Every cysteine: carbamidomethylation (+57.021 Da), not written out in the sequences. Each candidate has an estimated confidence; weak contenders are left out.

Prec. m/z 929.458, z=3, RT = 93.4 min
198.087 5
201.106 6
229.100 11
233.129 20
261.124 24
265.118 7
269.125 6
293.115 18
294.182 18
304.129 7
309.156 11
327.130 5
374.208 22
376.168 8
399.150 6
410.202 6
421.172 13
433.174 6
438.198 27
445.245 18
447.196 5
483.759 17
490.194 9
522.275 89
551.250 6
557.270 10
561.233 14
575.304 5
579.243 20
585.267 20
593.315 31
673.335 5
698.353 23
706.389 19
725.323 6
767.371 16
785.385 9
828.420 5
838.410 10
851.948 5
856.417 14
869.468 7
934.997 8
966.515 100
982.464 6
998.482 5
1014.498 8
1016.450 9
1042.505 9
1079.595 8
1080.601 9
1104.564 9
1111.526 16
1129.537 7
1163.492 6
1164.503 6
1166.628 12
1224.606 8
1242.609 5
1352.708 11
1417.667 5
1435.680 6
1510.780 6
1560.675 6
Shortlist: {"YEQSAPPNEFLSAWSIPYIAPMFK": "near certain, 99%"}
Intensity explained: 74%
Bonds covered: 14 of 23
Fragment annotation:
mz,ion
201.106,int(PM-CO)
229.100,int(PM)
233.129,int(PY-CO)
261.124,int(PY)
265.118,a2+
293.115,b2+
294.182,y2+
309.156,int(PPN)
374.208,int(IPY)
376.168,int(PMF)
421.172,b3+
438.198,int(PPNE)
445.245,int(PYIA)
483.759,y8++
490.194,b4-H2O+
522.275,y4+
551.250,a5+
561.233,b5-H2O+
575.304,y10-NH3++
579.243,b5+
585.267,int(PPNEF)
593.315,y5+
673.335,int(PYIAPM)
698.353,int(PPNEFL)
706.389,y6+
869.468,y7+
966.515,y8+
1079.595,y9+
1080.601,y9+ iso1
1104.564,y19++
1163.492,b10+
1164.503,b10+ iso1
1166.628,y10+
1352.708,y11+
1510.780,y13+

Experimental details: Protease used: trypsin. Fragmentation method: HCD.